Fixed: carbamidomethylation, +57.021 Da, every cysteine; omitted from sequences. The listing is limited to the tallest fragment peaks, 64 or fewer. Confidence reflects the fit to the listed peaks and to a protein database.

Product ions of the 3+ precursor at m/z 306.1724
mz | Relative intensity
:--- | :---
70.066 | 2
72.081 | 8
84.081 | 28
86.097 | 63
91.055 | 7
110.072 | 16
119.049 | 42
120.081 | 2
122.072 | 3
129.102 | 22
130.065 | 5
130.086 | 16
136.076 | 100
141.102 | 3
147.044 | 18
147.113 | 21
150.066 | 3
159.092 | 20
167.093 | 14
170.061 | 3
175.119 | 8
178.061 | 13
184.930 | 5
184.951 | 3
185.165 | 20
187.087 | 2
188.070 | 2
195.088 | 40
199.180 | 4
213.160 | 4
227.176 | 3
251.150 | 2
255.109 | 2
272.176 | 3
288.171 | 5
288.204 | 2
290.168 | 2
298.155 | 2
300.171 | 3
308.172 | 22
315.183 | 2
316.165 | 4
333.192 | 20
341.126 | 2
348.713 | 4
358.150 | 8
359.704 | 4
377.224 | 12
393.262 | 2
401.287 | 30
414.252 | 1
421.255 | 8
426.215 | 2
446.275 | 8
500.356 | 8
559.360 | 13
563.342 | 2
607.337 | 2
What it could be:
#1 YGHLLWK, probability 0.99
Mods: none | Elemental formula: C46H65N11O9 | Mass error: -1.4 ppm | Bond coverage: 6 of 6 | From protein: Translation initiation factor IF-2, mitochondrial (MTIF2, P46199) | Position in protein: 481-487 | Organism: Homo sapiens | Precursor neutral mass: 915.495 Da
Peak assignments:
* 147.11 = y1
* 333.19 = y2
* 446.28 = y3
* 559.36 = y4
* 348.71 = y5^2+
* 377.22 = y6^2+
* 358.15 = b3
* 129.10 = y1-H2O
* 130.09 = y1-NH3
* 315.18 = y2-H2O
* 316.17 = y2-NH3
* 300.17 = precursor-H2O^3+
* 167.09 = internal GH-CO
* 195.09 = internal GH
* 199.18 = internal LL-CO
* 227.18 = internal LL
* 251.15 = internal HL
* 308.17 = internal GHL
* 421.26 = internal GHLL
* 84.08 = imm(K-NH3)
* 86.10 = imm(L/I)
* 110.07 = imm(H)
* 136.08 = imm(Y)
* 159.09 = imm(W)

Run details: The sample was prepared from Homo sapiens. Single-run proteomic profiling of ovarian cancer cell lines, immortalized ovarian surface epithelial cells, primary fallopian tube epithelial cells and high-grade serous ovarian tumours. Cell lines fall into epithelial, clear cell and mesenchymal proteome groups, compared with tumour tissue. Sample conditions: material: high-grade serous ovarian tumour tissue; clinical group: high-grade serous ovarian cancer. Digestion was done with trypsin. MS2 fragmentation method: HCD.